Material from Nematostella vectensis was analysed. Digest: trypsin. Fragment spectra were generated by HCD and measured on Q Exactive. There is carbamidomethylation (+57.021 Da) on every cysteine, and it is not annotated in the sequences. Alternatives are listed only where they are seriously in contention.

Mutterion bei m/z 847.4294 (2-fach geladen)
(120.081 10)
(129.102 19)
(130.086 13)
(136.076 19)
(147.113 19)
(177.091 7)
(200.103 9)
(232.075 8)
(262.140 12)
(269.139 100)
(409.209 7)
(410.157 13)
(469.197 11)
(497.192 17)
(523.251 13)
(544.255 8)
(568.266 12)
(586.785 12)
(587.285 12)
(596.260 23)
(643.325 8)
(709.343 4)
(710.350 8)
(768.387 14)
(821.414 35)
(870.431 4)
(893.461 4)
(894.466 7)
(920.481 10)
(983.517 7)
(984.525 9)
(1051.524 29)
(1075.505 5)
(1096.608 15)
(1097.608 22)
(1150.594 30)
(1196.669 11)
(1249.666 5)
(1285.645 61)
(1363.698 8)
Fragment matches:
- 821.414: y7
- 920.481: y8
- 1051.524: y9
- 1150.594: y10
- 1249.666: y11
- 1363.698: y12
- 200.103: b3
- 544.255: b6
- 643.325: b7
- 136.076: Y immonium
Possible peptides:
1. AAGMNVVMVPEAYVSR	90%
Modified residues: none
Calculated monoisotopic mass: 1692.8327 Da
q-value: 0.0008
Protein's organism: Nematostella vectensis
Measured neutral mass: 1692.844 Da
Order not fixed by the main ion series: A1-G3, P10-R16
Further peaks fit a co-eluting peptide: ACQHVILAYLNFDK/2 at m/z 846.43, with y1 147.113, b2 232.075, y2 262.140, y3 409.209, b4 497.192, y4 523.251, b5 596.260, b6 709.343, y7 870.431, b8 893.461, y8 983.517, y9 1096.608